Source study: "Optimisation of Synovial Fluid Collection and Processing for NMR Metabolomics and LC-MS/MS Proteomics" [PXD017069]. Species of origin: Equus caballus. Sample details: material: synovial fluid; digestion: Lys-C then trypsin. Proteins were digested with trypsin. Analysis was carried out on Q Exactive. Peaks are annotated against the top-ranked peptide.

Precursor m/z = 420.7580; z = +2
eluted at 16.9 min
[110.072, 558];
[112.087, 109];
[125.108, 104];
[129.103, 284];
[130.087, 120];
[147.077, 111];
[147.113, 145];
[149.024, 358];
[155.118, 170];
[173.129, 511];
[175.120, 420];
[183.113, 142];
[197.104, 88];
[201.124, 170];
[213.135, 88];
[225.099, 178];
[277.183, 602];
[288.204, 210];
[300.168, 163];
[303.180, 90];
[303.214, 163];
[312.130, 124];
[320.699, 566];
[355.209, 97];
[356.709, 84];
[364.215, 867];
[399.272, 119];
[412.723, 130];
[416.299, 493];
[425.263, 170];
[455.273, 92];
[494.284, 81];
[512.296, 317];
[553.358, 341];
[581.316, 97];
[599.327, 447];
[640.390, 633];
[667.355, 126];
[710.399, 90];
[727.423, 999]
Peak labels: 110.07 (imm(H)) | 112.09 (imm(R-NH3)) | 129.10 (y1-H2O) | 130.09 (y1-NH3) | 147.11 (y1) | 173.13 (a2) | 183.11 (b2-H2O) | 197.10 (int. SH-CO) | 201.12 (b2) | 225.10 (int. SH) | 277.18 (y4 2+) | 303.21 (y2) | 312.13 (int. SSH) | 320.70 (y5 2+) | 355.21 (y6-H2O 2+) | 364.22 (y6 2+) | 399.27 (y3-NH3) | 416.30 (y3) | 494.28 (int. SHLR) | 553.36 (y4) | 640.39 (y5) | 710.40 (y6-NH3) | 727.42 (y6)
Potential peptides:
- LSSHLRK	0.99
PTMs: none
Share of listed intensity explained: 70%
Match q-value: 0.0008
From protein: Apolipoprotein E (APOE, F6VBP9)
Protein positions: 152-158
Organism: Equus caballus
Observed mass: 839.501 Da
Order taken from the database: none